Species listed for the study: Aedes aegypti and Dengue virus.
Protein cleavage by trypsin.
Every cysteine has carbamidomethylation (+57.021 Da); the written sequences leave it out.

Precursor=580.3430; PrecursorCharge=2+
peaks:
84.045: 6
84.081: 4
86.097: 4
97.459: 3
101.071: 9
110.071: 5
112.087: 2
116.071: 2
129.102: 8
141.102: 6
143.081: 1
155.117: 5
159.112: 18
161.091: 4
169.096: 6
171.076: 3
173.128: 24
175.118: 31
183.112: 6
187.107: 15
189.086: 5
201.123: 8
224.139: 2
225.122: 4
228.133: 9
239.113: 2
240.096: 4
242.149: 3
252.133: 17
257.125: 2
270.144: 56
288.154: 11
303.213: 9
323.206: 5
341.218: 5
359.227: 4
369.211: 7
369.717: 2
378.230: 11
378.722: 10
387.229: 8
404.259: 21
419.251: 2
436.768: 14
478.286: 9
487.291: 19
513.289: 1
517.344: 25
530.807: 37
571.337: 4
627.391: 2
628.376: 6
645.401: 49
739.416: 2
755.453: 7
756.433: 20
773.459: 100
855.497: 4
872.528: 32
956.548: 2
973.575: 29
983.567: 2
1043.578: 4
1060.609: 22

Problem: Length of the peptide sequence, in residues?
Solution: Residues: 10.

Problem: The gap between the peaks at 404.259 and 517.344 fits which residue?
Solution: Subtraction gives 113.085, which matches the residue mass of leucine or isoleucine (L/I) (113.084).

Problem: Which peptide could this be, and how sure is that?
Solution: VSTVQQLTKR
Confidence: confident

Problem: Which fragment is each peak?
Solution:
y1+	175.118
y2+	303.213
y3+	404.259
y4+	517.344
y5+	645.401
y5++	323.206
y6+	773.459
y7+	872.528
y7++	436.768
y8+	973.575
y8++	487.291
y9+	1060.609
y9++	530.807
b2+	187.107
b3+	288.154
y5-H2O+	627.391
y5-NH3+	628.376
y6-H2O+	755.453
y6-H2O++	378.230
y6-NH3++	378.722
y7-NH3+	855.497
y8-NH3+	956.548
y8-H2O++	478.286
y9-NH3+	1043.578
b2-H2O+	169.096
b3-H2O+	270.144
b4-H2O+	369.211
a2+	159.112
precursor-H2O++	571.337
internal ST-CO	161.091
internal ST-H2O	171.076
internal TV-CO	173.128
internal TV-H2O	183.112
internal ST	189.086
internal TV	201.123
internal VQ	228.133
internal QL	242.149
internal QQ	257.125
imm Q-NH3	84.045
imm K-NH3	84.081
imm L/I	86.097
imm Q	101.071
imm R-NH3	112.087

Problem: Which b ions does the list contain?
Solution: b2 and b3.